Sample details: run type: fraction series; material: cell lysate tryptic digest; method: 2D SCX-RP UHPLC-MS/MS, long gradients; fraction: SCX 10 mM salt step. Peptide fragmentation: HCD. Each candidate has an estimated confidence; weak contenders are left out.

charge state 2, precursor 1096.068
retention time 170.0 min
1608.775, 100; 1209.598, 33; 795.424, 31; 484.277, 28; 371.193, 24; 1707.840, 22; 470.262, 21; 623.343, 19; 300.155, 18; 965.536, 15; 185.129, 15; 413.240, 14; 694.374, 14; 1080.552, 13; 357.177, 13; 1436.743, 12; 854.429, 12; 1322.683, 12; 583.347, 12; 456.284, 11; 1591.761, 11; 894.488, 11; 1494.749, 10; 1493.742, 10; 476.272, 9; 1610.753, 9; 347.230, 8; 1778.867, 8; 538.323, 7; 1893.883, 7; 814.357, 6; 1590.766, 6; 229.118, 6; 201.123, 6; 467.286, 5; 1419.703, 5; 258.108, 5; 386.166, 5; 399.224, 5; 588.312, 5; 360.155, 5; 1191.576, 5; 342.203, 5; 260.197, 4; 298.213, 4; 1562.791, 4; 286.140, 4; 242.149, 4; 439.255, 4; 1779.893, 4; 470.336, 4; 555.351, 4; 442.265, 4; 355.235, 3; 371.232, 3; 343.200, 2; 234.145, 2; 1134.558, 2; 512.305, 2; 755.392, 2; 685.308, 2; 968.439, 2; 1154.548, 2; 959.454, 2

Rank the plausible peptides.
AILDAVN(+0.98)GNIEDAVTAFESIK
Probability: 0.99

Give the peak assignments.
260.197 [y2], 347.230 [y3], 476.272 [y4], 623.343 [y5], 694.374 [y6], 795.424 [y7], 894.488 [y8], 965.536 [y9], 1080.552 [y10], 1209.598 [y11], 1322.683 [y12], 1436.743 [y13], 1493.742 [y14], 1608.775 [y15], 1707.840 [y16], 854.429 [y16(2+)], 1778.867 [y17], 1893.883 [y18], 185.129 [b2], 298.213 [b3], 413.240 [b4], 484.277 [b5], 583.347 [b6], 755.392 [b8], 1191.576 [y11-H2O], 1419.703 [y13-NH3], 1590.766 [y15-H2O], 1591.761 [y15-NH3], 456.284 [a5], 555.351 [a6], 201.123 [int VT], 229.118 [int LD], 286.140 [int DAV], 300.155 [int LDA], 342.203 [int ILD], 343.200 [int AVTA], 357.177 [int NIE], 386.166 [int VN(+0.98)GN], 399.224 [int LDAV], 1494.749 [y14 M+1]

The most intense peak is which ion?
That peak, m/z 1608.775, is y15: the last 15 residues (NGNIEDAVTAFESIK), charge 1+.